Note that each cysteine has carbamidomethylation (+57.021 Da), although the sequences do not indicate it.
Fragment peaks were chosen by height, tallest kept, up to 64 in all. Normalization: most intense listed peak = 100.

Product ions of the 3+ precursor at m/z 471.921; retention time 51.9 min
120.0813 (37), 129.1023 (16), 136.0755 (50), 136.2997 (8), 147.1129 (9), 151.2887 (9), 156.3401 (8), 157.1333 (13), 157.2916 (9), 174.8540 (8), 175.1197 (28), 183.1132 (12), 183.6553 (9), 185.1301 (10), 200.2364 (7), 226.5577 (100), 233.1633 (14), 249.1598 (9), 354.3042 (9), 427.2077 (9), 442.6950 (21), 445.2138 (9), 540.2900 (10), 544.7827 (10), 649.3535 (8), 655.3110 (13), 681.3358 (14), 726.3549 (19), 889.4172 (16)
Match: QVALLYADLHDR (firm, 99%)
Mods: none; Molecular formula: C63H100N18O19; Intensity explained: 31%; Backbone bonds with an ion: 6 of 11; Precursor neutral mass: 1412.741 Da; Residues the ladder does not order: Q1-L5, H10-D11
Fragment assignments:
175.1197,y1 +R
427.2077,y3 +HD
540.2900,y4 +L
655.3110,y5 +D
726.3549,y6 +A
889.4172,y7 +Y
445.2138,y7++
136.0755,immonium Y

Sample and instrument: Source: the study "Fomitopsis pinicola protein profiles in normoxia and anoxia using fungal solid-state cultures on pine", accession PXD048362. Organism(s): Fomitopsis pinicola. The enzyme used for digestion was trypsin. Data acquired on Orbitrap Exploris 480.